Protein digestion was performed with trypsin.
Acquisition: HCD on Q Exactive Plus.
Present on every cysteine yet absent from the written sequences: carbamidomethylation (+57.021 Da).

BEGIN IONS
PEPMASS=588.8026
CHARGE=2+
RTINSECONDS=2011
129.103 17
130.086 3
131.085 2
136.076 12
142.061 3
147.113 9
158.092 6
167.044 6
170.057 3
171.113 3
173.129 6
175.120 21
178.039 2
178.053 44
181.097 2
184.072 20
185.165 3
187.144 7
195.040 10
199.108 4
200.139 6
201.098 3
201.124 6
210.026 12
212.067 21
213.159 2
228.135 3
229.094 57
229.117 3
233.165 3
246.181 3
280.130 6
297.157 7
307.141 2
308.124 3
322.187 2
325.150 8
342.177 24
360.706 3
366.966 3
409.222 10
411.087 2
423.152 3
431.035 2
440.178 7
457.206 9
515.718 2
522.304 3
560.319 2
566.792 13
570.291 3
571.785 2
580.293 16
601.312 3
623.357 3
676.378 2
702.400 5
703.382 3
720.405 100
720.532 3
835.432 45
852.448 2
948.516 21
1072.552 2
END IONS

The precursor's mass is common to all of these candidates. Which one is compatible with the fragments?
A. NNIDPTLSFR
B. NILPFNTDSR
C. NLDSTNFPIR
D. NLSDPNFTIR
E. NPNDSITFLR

Candidate A: NNIDPTLSFR. b and y ions matched in the spectrum: 12 for A, 2 for B, 2 for C, 2 for D and 1 for E.

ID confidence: 0.99
Peak assignments: 175.12 is y1 +R | 322.19 is y2 +F | 409.22 is y3 +S | 522.30 is y4 +L | 623.36 is y5 +T | 720.41 is y6 +P | 360.71 is y6++ | 835.43 is y7 +D | 948.52 is y8 +I | 229.09 is b2 +NN | 342.18 is b3 +I | 457.21 is b4 +D | 158.09 is y1-NH3 | 702.40 is y6-H2O | 703.38 is y6-NH3 | 212.07 is b2-NH3 | 325.15 is b3-NH3 | 440.18 is b4-NH3 | 201.10 is a2 | 580.29 is precursor-NH3++ | 171.11 is int. PT-CO | 173.13 is int. LS-CO | 181.10 is int. PT-H2O | 199.11 is int. PT | 200.14 is int. NI-CO | 201.12 is int. LS | 228.14 is int. NI | 229.12 is int. ID